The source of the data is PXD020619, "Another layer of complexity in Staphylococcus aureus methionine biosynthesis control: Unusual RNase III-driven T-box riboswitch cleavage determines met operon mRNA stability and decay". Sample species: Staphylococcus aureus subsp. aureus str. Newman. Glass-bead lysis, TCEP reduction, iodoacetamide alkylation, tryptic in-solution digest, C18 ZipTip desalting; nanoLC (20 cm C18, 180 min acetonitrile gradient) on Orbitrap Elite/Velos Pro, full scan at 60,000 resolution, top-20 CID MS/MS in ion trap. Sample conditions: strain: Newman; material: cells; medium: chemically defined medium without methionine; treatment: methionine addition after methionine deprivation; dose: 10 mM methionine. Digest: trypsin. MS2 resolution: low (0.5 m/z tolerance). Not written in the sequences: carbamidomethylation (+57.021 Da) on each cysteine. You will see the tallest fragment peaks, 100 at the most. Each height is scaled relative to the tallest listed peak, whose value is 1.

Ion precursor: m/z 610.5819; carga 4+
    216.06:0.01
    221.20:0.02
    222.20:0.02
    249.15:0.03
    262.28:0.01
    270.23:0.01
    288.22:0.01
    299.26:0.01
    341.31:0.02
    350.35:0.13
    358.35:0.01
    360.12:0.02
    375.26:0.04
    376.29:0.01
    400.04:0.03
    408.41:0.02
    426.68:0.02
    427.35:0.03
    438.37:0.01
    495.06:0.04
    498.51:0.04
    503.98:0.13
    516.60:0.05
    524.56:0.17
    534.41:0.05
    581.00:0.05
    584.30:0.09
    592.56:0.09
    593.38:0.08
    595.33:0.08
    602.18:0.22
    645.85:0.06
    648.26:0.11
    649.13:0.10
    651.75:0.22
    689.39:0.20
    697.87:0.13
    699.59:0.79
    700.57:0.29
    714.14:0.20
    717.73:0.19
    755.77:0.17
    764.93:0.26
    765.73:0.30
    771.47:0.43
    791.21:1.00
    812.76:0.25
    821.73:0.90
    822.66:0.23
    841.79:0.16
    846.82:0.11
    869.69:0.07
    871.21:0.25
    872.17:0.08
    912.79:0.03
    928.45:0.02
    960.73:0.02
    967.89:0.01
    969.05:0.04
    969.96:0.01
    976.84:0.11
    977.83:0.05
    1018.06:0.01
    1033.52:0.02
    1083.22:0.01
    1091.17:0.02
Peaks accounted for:
350.35: b6^2 or y6^2
400.04: y7^2
503.98: b9^2
524.56: y14^3
651.75: y18^3
689.39: y19^3 or b19^3
699.59: y6
700.57: y6+i
714.14: b13^2
717.73: y13^2
755.77: b14-H2O^2
771.47: y21^3
812.76: b15-H2O^2
821.73: b15^2
869.69: b8
871.21: b16^2 or y16^2
912.79: y8
969.05: b18^2
976.84: y18^2
Interpretation: KMDLPNGIHSLGYTNVPVKLDK (confidence 99%)
Modifications: none
Molecular formula: C109H179N29O32S
Theoretical neutral mass: 2438.2992 Da
Precursor mass error: -0.3 ppm
Intensity explained: 55%
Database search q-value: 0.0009
From protein: Large ribosomal subunit protein bL9 (rplI, A6QD54)
Protein positions: 114-135
Taxon: Staphylococcus aureus
Stretches of unproven order: M2-L4, P5-I8, S10-Y13, P17-V18, K19-K22